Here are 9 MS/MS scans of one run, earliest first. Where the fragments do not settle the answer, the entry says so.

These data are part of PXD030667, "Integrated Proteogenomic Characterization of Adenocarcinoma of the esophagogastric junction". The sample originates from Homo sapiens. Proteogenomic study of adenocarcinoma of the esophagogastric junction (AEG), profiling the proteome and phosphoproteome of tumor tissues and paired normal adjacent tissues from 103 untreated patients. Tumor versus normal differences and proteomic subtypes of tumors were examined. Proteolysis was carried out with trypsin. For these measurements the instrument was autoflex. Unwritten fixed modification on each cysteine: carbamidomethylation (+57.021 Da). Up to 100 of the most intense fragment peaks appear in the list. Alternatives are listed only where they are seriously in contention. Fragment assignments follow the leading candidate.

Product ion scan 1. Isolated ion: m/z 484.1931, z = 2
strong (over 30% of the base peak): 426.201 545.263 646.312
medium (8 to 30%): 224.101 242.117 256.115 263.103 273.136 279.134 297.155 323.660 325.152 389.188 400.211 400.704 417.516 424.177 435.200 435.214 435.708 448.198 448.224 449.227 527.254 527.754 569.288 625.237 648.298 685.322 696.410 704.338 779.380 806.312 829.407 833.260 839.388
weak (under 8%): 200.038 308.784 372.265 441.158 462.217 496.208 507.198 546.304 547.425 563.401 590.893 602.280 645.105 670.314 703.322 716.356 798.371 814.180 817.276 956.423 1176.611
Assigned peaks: 545.263 y5, 273.136 y5++, 646.312 y6, 323.660 y6++, 527.254 y5-H2O, 685.322 y7-H2O, 224.101 b3-H3PO4, 325.152 b4-H3PO4
Top hit: S[Phospho]PGTPGSER
Estimated confidence: 90%
Modifications: phosphorylation on S1; Mass error: -9.4 ppm; Source protein: RING finger protein 223 (RNF223, E7ERA6)

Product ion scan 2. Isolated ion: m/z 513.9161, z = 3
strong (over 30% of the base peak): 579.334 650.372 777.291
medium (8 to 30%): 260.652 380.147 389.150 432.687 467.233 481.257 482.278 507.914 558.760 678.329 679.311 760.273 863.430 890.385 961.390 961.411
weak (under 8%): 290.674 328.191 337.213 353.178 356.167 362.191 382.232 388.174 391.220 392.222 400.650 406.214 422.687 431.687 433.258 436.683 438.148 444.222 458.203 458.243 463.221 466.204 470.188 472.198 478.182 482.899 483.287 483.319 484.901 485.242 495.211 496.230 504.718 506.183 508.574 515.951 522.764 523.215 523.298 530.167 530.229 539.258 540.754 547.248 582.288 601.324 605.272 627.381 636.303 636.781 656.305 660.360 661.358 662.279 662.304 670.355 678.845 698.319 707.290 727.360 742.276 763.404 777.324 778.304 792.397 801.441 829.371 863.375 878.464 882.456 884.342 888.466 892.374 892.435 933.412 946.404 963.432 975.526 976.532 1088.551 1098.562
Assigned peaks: 482.278 y4, 579.334 y5, 650.372 y6, 382.232 y7++, 975.526 y9, 678.329 y12++, 777.291 b7, 389.150 b7++, 890.385 b8, 961.411 b9, 328.191 y3-NH3, 467.233 b5-H3PO4, 679.311 b7-H3PO4, 760.273 b7-NH3, 380.147 b7-H2O++, 792.397 b8-H3PO4, 436.683 b8-H2O++, 863.430 b9-H3PO4, 472.198 b9-H2O++, 933.412 a9, 481.257 parent-H3PO4+++, 507.914 parent-H2O+++, 478.182 int(PGRS[Phospho]), 976.532 y9 iso1
Top hit: SPGRS[Phospho]PDLAPHLGR
Estimated confidence: 55%
Other contenders: S[Phospho]PGRSPDLAPHLGR (35%)
The site of the modification is ambiguous.
Source protein: Protein Daple (CCDC88C, Q9P219)

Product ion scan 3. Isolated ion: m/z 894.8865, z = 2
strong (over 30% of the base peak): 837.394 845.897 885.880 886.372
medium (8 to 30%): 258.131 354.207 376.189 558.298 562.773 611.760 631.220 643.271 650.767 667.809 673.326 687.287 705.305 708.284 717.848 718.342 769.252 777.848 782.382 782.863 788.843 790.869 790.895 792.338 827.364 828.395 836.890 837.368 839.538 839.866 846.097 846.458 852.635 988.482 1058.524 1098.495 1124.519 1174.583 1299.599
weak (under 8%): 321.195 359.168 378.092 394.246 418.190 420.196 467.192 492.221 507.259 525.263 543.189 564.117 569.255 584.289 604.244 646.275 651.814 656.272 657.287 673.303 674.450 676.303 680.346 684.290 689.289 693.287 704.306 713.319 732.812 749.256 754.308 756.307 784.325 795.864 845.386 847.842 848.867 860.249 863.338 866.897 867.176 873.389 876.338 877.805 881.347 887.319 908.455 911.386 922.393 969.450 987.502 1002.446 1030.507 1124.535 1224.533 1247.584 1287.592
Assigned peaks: 376.189 y4, 543.189 y5, 656.272 y6, 611.760 y11++, 693.287 y12++, 704.306 b5, 359.168 y4-NH3, 558.298 y6-H3PO4, 673.326 y7-H3PO4, 881.347 y8-H2O, 1124.535 y11-H3PO4, 562.773 y11-H3PO4++, 1287.592 y12-H3PO4, 684.290 y12-H2O++, 717.848 y13-H3PO4++, 687.287 b5-NH3, 873.389 b7-NH3, 845.897 parent-H3PO4++, 885.880 parent-H2O++, 886.372 parent-NH3++
Top hit: QQFYHSVQDLS[Phospho]GGSR
Estimated confidence: 80%
Other contenders: QQFYHSVQDLSGGS[Phospho]R (15%)
The site of the modification is ambiguous.
Source protein: Serine/threonine-protein kinase A-Raf (ARAF, P10398)

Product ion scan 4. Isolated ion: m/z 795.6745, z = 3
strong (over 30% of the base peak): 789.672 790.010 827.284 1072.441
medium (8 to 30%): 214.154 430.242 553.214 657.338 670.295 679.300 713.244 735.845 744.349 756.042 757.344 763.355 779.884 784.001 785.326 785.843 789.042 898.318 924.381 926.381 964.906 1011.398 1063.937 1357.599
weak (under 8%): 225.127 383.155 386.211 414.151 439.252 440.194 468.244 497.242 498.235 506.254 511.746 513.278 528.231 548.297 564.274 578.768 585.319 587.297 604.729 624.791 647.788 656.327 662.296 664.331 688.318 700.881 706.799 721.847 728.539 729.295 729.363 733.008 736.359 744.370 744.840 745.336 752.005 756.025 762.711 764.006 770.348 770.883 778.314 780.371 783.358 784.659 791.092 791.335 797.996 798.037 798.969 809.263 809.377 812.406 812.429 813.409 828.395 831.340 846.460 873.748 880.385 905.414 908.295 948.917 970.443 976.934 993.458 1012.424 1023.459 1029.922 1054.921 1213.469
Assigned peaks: 386.211 y3, 553.214 y4, 713.244 y5, 827.284 y6, 414.151 y6++, 898.318 y7, 1011.398 y8, 1072.441 y18++, 744.370 b13++, 779.884 b14++, 729.295 y6-H3PO4, 809.263 y6-H2O, 1023.459 y18-H3PO4++, 1063.937 y18-NH3++, 225.127 b2-NH3, 528.231 b5-NH3, 880.385 b8-NH3, 440.194 b8-H2O++, 993.458 b9-NH3, 497.242 b9-NH3++, 578.768 b10-NH3++, 1357.599 b12-NH3, 679.300 b12-NH3++, 735.845 b13-NH3++, 770.883 b14-H2O++, 828.395 b15-NH3++, 214.154 a2, 789.672 parent-H2O+++, 790.010 parent-NH3+++
Top hit: QISESTNHIYSNLANCS[Phospho]PNR
Estimated confidence: 90%
Modifications: phosphorylation on S17; Mass error: -8.4 ppm; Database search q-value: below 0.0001; Source protein: Mast/stem cell growth factor receptor Kit (KIT, P10721)

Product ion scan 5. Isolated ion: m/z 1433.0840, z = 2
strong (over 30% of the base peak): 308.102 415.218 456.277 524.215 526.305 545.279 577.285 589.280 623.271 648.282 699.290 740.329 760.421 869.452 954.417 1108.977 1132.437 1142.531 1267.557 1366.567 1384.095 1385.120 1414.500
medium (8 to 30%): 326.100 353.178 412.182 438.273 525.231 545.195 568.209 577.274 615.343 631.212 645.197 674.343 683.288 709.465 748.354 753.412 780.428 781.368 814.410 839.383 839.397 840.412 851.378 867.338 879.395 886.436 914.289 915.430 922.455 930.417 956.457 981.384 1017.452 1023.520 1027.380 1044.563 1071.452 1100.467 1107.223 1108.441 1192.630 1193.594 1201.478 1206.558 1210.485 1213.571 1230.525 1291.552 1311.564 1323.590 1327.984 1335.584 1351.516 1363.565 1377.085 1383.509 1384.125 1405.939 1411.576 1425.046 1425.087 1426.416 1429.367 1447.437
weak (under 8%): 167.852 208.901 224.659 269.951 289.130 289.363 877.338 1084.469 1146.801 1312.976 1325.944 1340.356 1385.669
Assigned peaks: 577.274 y6, 740.329 y7, 839.397 y8, 954.417 y9, 456.277 b4, 623.271 b5, 851.378 b7, 1210.485 b10, 877.338 y16-NH3++, 438.273 b4-H2O, 753.412 b7-H3PO4, 1291.552 b11-H2O, 1384.095 parent-H3PO4++
Top hit: LDVKS[Phospho]IDDEDVDENEDDVYGNSSGR
Estimated confidence: 90%
Modifications: phosphorylation on S5; Mass error: +0.9 ppm; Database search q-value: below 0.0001

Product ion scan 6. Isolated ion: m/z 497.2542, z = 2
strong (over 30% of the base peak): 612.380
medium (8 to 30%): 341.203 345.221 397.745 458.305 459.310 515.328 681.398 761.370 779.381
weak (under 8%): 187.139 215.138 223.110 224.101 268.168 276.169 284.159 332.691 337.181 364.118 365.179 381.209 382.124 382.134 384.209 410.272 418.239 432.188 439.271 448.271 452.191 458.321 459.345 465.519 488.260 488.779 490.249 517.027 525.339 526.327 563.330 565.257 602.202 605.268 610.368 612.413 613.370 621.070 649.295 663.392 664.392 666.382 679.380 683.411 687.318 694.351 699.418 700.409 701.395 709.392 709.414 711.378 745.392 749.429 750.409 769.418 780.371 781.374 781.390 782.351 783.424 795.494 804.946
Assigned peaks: 345.221 y3, 458.305 y4, 515.328 y5, 612.380 y6, 779.381 y7, 215.138 b2, 382.134 b3, 649.295 b6, 681.398 y7-H3PO4, 761.370 y7-H2O, 341.203 y7-H3PO4++, 397.745 y8-H3PO4++, 284.159 b3-H3PO4, 364.118 b3-H2O, 381.209 b4-H3PO4, 664.392 b7-H3PO4, 187.139 a2, 448.271 parent-H3PO4++, 488.260 parent-H2O++
Top hit: TLS[Phospho]PGILGR
Estimated confidence: 99%
Modifications: phosphorylation on S3; Mass error: -11.8 ppm; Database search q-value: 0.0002; Source protein: DALR anticodon-binding domain-containing protein 3 (DALRD3, Q5D0E6)

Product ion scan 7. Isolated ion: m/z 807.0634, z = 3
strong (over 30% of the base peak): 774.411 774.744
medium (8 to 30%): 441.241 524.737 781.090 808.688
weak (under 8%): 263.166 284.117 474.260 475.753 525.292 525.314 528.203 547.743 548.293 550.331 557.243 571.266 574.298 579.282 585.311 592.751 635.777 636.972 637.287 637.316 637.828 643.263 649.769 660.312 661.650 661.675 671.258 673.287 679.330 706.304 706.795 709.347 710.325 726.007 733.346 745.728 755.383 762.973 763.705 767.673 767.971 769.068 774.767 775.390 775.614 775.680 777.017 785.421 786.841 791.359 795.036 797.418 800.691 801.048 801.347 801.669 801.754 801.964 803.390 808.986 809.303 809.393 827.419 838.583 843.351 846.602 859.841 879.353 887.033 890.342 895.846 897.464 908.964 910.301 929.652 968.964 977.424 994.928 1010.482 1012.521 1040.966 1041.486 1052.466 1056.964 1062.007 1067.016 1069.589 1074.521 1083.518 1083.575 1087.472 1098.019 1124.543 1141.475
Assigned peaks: 263.166 y4++, 441.241 y7++, 524.737 y8++, 1083.518 y18++, 897.464 b8, 1074.521 b18++, 475.753 y8-H3PO4++, 525.292 y9-H3PO4++, 679.330 y11-H2O++, 550.331 b5-NH3, 809.393 b14-H2O++, 774.411 parent-H3PO4+++, 774.744 parent-H3PO4+++ iso1
Top hit: RPLSIQDSFVEVS[Phospho]PVCPRPR
Estimated confidence: 90%
Modifications: phosphorylation on S13; Mass error: -8.1 ppm; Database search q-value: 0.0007; Source protein: Semaphorin-4B (SEMA4B, Q9NPR2)

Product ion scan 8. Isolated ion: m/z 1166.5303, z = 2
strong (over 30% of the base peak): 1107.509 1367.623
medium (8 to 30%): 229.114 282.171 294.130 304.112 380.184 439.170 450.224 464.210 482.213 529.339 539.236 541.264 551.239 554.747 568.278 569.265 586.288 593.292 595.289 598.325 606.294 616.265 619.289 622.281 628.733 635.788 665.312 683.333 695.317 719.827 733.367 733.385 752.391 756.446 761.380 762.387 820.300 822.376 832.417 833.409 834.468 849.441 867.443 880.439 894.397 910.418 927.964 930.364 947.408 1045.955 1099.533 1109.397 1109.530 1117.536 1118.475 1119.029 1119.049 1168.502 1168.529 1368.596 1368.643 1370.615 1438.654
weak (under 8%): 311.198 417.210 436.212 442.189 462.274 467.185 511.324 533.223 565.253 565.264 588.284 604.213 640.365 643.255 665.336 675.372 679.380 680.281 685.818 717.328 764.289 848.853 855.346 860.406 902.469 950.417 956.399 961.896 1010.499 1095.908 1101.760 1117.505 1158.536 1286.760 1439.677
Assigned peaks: 464.210 y4, 822.376 y7, 1107.509 y10, 635.788 y11++, 1367.623 y12, 1438.654 y13, 719.827 y13++, 1045.955 y19++, 894.397 b8, 950.417 y17-NH3++, 586.288 b6-H3PO4, 683.333 b7-H3PO4, 764.289 b7-NH3, 947.408 b9-H2O, 1117.536 parent-H3PO4++
Top hit: QLSSTS[Phospho]PLAPYPTSQMVSSDR
Estimated confidence: 60%
Other contenders: QLSS[Phospho]TSPLAPYPTSQMVSSDR (10%); QLSST[Phospho]SPLAPYPTSQMVSSDR (10%); another sequence or form (20%)
The site of the modification is ambiguous.
Source protein: CREB-regulated transcription coactivator 3 (CRTC3, Q6UUV7)

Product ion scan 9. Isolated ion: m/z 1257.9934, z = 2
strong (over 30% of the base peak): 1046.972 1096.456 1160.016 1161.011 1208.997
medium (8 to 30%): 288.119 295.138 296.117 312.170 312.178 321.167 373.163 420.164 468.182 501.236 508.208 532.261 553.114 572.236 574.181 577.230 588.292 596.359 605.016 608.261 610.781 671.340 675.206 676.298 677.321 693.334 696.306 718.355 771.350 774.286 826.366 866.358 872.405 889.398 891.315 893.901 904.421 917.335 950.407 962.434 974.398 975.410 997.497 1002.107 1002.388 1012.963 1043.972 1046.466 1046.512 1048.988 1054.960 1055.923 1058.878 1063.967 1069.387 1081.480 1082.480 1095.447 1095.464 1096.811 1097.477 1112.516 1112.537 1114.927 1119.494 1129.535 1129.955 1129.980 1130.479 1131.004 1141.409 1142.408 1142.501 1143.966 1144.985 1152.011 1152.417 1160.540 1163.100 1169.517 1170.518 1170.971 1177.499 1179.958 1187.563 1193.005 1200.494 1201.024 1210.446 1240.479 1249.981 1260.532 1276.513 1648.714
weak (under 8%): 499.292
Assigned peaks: 312.178 y2, 588.292 y4, 974.398 y7, 1141.409 y8, 1240.479 y9, 1095.464 y17++, 675.206 b6, 774.286 b7, 1002.388 b9, 1142.501 y9-H3PO4, 1046.466 y17-H3PO4++, 1129.980 y18-H2O++, 1130.479 y18-NH3++, 577.230 b6-H3PO4, 676.298 b7-H3PO4, 904.421 b9-H3PO4, 1208.997 parent-H3PO4++, 677.321 int(PHDVDL), 1142.408 y8 iso1
Top hit: S[Phospho]ASPHDVDLCLVS[Phospho]PCEFEHR
Estimated confidence: 55%
Other contenders: SAS[Phospho]PHDVDLCLVS[Phospho]PCEFEHR (35%)
The site of the modification is ambiguous.
Source protein: Microtubule-associated protein 1S (MAP1S, Q66K74)